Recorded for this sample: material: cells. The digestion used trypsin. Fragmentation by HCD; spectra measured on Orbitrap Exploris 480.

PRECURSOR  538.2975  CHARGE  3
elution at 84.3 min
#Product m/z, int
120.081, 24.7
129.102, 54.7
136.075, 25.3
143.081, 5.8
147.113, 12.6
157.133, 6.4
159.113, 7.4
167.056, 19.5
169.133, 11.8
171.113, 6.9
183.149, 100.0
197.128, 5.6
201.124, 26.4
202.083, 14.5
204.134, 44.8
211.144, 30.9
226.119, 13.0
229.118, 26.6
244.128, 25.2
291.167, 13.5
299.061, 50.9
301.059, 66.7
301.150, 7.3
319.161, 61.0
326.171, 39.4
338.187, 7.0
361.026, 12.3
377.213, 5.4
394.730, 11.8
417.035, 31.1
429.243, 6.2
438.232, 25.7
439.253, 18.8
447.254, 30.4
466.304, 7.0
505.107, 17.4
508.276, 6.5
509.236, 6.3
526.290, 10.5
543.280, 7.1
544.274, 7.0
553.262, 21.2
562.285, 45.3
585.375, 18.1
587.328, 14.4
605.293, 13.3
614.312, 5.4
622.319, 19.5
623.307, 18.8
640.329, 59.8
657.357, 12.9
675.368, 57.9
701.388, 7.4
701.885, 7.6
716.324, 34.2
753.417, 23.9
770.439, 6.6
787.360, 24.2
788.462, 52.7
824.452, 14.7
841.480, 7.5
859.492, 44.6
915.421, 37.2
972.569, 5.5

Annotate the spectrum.
120.081: imm. F, 129.102: y1-H2O, 136.075: imm. Y, 147.113: y1, 291.167: y3, 438.232: y4, 553.262: y5, 585.375: b5, 716.324: y6, 787.360: y7, 915.421: y9

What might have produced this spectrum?
FKLPVLGAAYDFGSK [98%]

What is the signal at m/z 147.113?
The signal at m/z 147.113 is annotated y1: the last residue (K), charge 1+.

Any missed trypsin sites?
1: after K2.

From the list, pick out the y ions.
y1, y3, y4, y5, y6, y7 and y9.